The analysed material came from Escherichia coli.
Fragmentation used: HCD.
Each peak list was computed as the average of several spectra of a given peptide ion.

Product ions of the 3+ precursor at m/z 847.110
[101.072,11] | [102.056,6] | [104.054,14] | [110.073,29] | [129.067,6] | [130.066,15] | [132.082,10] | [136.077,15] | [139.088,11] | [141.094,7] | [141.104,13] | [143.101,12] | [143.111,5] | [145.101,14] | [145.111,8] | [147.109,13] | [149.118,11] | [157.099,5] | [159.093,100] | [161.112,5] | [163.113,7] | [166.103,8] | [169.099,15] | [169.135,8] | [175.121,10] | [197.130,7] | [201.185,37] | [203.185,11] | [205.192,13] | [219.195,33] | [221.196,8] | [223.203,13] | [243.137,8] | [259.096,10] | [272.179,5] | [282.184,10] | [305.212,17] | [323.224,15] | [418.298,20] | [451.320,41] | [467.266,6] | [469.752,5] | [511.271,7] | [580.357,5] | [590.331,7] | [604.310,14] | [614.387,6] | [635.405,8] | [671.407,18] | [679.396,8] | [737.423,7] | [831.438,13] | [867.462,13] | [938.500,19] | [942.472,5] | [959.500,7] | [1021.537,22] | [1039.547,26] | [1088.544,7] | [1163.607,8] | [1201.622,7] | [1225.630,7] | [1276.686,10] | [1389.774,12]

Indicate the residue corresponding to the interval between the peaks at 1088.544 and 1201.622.
That is a gap of 113.078, so it matches leucine or isoleucine (L/I) (residue mass 113.084).

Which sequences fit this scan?
[iTRAQ8plex]-TTTAGMATWILEQC[Carbamidomethyl]GYK[iTRAQ8plex] (confidence 0.99)

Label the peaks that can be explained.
{"Q immonium": 101.072, "E immonium": 102.056, "M immonium": 104.054, "Y immonium": 136.077, "W immonium": 159.093, "tag ion": 305.212, "y1": 451.320, "y2": 614.387, "y3": 671.407, "b4": 679.396, "y4": 831.438, "b6": 867.462, "b7": 938.500, "y5-NH3": 942.472, "y5": 959.500, "b8-H2O": 1021.537, "b8": 1039.547, "y6": 1088.544, "y7": 1201.622, "b9": 1225.630}

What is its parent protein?
UDP-N-acetylmuramate--L-alanyl-gamma-D-glutamyl-meso-2,6-diaminoheptandioate ligase (mpl, P37773), residues 115 to 131.

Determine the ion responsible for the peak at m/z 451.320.
That's y1 at m/z 451.320, in other words the last residue (K), charge 1+.

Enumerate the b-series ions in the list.
b4, b6, b7, b8 and b9.